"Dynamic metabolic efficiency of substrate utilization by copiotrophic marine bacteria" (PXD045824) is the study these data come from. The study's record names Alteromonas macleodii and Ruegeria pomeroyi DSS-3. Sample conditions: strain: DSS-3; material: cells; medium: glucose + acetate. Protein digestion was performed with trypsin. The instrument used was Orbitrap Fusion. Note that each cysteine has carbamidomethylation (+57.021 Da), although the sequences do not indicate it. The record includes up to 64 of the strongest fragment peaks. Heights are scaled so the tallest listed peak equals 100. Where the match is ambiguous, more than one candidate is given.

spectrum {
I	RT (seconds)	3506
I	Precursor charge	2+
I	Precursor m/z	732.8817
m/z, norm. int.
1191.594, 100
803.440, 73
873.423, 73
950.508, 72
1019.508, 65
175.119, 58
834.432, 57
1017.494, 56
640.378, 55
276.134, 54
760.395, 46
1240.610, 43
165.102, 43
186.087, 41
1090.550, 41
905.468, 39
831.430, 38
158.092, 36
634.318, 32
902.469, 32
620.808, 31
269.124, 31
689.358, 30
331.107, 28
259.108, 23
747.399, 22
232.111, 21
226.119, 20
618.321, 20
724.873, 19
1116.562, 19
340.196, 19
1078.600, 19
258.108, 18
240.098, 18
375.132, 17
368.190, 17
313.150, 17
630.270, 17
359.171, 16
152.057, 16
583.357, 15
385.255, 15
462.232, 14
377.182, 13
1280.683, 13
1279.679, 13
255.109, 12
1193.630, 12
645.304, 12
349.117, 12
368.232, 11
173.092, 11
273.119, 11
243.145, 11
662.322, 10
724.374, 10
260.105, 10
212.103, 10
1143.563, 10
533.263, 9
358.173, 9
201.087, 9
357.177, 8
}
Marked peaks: {"803.440": "y7", "950.508": "y8", "175.119": "y1", "640.378": "y6", "186.087": "b2", "158.092": "a2", "1078.600": "y9", "583.357": "y5", "385.255": "y3", "1280.683": "y11 13C", "1279.679": "y11", "255.109": "b3-H2O", "645.304": "b6-NH3", "368.232": "y3-NH3", "273.119": "b3", "662.322": "b6", "724.374": "p-NH3++"}
Candidates, best first:
- NASNKFYGPTPLR, 99%
Modified residues: none
Calculated monoisotopic mass: 1463.7521 Da
Matched intensity: 27%
Protein: Penicillin-binding protein 1A (mrca, Q5LQA6)
Organism: Ruegeria pomeroyi
Measured neutral mass: 1463.749 Da
Order taken from the database: N1-A2, P9-T10, P11-L12
Probable co-eluting peptide: FQTANASLTASAER/2 at m/z 733.86, with b2 276.134, b3 377.182, y4 462.232, y5 533.263, y6 634.318, y7 747.399, y8 834.432, y9 905.468, y10 1019.508, y11 1090.550, y12 1191.594